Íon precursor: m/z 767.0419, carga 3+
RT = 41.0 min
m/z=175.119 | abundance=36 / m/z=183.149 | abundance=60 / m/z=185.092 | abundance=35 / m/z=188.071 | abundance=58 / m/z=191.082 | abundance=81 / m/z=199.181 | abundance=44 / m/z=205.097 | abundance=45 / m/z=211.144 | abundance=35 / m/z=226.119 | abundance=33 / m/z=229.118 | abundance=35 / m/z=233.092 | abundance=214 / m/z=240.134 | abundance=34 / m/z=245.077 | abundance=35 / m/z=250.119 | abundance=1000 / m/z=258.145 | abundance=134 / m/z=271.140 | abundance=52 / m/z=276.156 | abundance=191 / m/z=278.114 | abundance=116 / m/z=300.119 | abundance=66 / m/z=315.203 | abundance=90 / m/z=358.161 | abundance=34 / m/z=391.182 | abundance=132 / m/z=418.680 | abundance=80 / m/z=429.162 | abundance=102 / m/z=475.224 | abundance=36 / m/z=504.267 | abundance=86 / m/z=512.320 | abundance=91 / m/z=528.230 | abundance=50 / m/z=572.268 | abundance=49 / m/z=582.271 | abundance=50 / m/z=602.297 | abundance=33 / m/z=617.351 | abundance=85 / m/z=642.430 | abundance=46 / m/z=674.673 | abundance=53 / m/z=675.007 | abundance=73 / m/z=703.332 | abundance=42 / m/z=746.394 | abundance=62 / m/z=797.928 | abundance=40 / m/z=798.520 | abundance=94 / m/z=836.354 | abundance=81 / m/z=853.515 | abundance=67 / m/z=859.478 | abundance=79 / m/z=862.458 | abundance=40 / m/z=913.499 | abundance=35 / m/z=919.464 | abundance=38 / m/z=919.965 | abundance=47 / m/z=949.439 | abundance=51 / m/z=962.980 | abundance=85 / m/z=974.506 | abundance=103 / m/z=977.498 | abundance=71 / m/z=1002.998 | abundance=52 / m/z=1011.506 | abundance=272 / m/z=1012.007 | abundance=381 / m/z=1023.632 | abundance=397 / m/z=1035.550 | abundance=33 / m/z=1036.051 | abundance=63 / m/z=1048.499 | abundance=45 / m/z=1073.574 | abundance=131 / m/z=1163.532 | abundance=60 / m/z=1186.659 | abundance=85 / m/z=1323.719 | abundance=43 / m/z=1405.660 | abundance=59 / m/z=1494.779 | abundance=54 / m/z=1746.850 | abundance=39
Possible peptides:
* NYPSDEVGNHLIDIDLLDEK, 99%
Mods: none; Formula: C100H155N25O37; Mass error: +1.0 ppm; Cleavages seen: 11 of 19; Measured neutral mass: 2298.104 Da; Order not shown by the fragments: N1-Y2, D5-V7, G8-N9, I12-D15, E19-K20
Peak labels: int. PS (185.092), int. EV (229.118), int. DE (245.077), a_2+ (250.119), y_2-H2O+ (258.145), int. VGN (271.140), y_2+ (276.156), b_2+ (278.114), int. PSD (300.119), int. LDE (358.161), y_3+ (391.182), int. PSDE (429.162), y_4+ (504.267), int. PSDEV (528.230), y_5+ (617.351), y_18+++ (674.673), y_18+++ M+1 (675.007), y_16++ (919.464), y_16++ M+1 (919.965), y_17++ (962.980), y_18-NH3++ (1002.998), y_18++ (1011.506), y_18++ M+1 (1012.007), y_9+ (1073.574), y_10+ (1186.659), y_11+ (1323.719), y_13+ (1494.779)

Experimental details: The sample: organism: SEM1b microbial consortium (Ruminiclostridium thermocellum, Coprothermobacter proteolyticus, Methanothermobacter thermautotrophicus and others); material: cells from culture; medium: spruce cellulose medium; time: 38 h. The digestion used trypsin. Data were collected with HCD fragmentation on Q Exactive.